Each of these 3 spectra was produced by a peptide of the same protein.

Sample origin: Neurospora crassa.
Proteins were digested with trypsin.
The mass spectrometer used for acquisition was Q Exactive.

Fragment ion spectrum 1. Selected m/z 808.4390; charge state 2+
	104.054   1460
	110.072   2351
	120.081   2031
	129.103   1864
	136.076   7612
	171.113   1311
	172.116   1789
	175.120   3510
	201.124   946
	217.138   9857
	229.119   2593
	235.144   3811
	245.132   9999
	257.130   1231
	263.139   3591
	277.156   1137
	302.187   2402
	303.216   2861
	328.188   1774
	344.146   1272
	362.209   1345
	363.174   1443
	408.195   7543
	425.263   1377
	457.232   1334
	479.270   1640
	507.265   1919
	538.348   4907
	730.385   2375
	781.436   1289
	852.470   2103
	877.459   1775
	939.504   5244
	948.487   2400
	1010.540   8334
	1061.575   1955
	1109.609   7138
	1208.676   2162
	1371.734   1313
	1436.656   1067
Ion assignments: 175.120 y1; 425.263 y3; 538.348 y4; 781.436 y6; 852.470 y7; 939.504 y8; 1010.540 y9; 1109.609 y10; 1208.676 y11; 1371.734 y12; 245.132 b2; 408.195 b3; 507.265 b4; 217.138 a2; 479.270 a4; 171.113 internal-VA; 201.124 internal-DL-CO; 229.119 internal-DL; 235.144 internal-YV-CO; 263.139 internal-YV; 277.156 internal-IY; 362.209 internal-YVV; 104.054 immonium M; 110.072 immonium H; 136.076 immonium Y
Putative IDs:
  MIYVVASAQDLHLR (prob. 99%)

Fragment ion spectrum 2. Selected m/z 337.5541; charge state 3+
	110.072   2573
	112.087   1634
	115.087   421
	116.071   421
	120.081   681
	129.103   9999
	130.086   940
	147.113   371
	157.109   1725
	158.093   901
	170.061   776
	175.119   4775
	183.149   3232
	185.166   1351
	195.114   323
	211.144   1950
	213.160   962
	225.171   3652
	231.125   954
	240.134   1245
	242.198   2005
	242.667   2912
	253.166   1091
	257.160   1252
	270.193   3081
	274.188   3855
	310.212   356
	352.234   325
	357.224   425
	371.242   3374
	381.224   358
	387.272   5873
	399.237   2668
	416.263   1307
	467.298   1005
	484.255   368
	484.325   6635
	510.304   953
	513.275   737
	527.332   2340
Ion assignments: 175.119 y1; 274.188 y2; 387.272 y3; 484.325 y4; 242.667 y4++; 270.193 b2; 399.237 b3; 527.332 b4; 157.109 y1-H2O; 158.093 y1-NH3; 257.160 y2-NH3; 467.298 y4-NH3; 253.166 b2-NH3; 381.224 b3-H2O; 510.304 b4-NH3; 242.198 a2; 371.242 a3; 183.149 internal-PL-CO; 185.166 internal-LV-CO; 211.144 internal-PL; 213.160 internal-LV; 310.212 internal-PLV; 112.087 immonium R-NH3
Putative IDs:
  RLEKPLVR (prob. 99%)

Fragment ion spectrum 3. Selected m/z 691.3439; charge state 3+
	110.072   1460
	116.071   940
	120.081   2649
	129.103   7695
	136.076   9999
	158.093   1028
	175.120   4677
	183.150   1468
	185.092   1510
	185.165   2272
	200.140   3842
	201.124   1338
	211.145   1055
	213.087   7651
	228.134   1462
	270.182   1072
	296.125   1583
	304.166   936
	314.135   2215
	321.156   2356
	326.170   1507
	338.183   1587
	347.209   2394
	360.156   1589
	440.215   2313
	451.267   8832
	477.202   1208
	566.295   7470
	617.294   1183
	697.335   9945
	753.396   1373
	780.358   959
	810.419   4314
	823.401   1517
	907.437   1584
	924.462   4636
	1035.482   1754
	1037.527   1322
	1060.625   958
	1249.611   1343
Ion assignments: 175.120 y1; 338.183 y2; 451.267 y3; 566.295 y4; 697.335 y5; 810.419 y6; 924.462 y7; 200.140 b2; 347.209 b3; 823.401 b7; 1035.482 b9; 158.093 y1-NH3; 321.156 y2-NH3; 907.437 y7-NH3; 185.092 internal-PD-CO; 213.087 internal-PD; 228.134 internal-LN; 296.125 internal-PDT-H2O; 314.135 internal-PDT; 326.170 internal-PDL; 360.156 internal-FPD; 440.215 internal-PDLN; 477.202 internal-PDTY; 120.081 immonium F; 136.076 immonium Y
Putative IDs:
  AKFPDTYPDLNLMDLYR (prob. 99%)

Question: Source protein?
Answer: arginine--tRNA ligase (NCU08195, Q7S3P2).

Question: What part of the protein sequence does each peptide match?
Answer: AKFPDTYPDLNLMDLYR (119-135), RLEKPLVR (459-466), MIYVVASAQDLHLR (494-507).

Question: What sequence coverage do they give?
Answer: 39/734 residues (5%).